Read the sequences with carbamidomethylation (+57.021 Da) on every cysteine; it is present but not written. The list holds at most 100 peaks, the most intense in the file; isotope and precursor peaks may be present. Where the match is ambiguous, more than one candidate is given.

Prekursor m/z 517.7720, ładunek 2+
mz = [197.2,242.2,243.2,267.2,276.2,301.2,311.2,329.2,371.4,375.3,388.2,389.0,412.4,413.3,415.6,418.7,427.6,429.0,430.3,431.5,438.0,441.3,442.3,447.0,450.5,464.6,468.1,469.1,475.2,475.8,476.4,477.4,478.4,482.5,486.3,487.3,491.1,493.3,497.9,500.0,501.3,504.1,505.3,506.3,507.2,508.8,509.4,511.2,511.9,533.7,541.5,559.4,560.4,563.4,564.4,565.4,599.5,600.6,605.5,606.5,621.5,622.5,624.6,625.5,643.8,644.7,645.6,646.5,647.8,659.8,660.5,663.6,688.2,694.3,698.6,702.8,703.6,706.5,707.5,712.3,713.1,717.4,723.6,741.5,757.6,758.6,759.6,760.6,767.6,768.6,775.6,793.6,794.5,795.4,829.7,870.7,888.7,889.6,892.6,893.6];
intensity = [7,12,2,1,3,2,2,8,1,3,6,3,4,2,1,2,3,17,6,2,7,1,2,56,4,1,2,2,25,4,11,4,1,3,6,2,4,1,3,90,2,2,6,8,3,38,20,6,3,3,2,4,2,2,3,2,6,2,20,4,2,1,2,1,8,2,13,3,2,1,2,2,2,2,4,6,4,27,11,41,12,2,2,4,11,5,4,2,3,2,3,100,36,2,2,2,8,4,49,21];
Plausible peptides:
1. AAVSTETVEK - 0.99
PTMs: none | Theoretical neutral mass: 1033.5292 Da | Cleavages seen: 8 of 9 | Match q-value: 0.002 | Protein: Ferredoxin--NADP reductase, chloroplastic (SELMODRAFT_272335, D8TDR8) | Location: 68-77 | Cleavage: one end was not made by the enzyme
Ion assignments: 242.2 b3+, 311.2 b4-H2O+, 375.3 y3+, 412.4 b5-H2O+, 430.3 b5+, 431.5 b5+ M+1, 447.0 y8++, 476.4 y4+, 477.4 y4+ M+1, 508.8 precursor-H2O++, 541.5 b6-H2O+, 559.4 b6+, 560.4 b6+ M+1, 605.5 y5+, 606.5 y5+ M+1, 706.5 y6+, 707.5 y6+ M+1, 741.5 b8-H2O+, 759.6 b8+, 775.6 y7-H2O+, 793.6 y7+, 794.5 y7+ M+1, 888.7 b9+, 889.6 b9+ M+1, 892.6 y8+, 893.6 y8+ M+1

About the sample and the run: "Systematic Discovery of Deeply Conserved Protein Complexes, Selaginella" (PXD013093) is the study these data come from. Biological source: Selaginella moellendorffii. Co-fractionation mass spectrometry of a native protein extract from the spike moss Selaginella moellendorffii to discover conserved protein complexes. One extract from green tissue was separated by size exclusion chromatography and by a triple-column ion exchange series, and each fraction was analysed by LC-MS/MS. The sample: run type: fraction series; material: green tissue; extract: native protein extract, size exclusion chromatography; fraction: SEC fraction 30. The proteins were cleaved with trypsin. Acquisition instrument: Orbitrap Fusion Lumos. Low-resolution MS/MS; allow 0.5 m/z on fragment masses.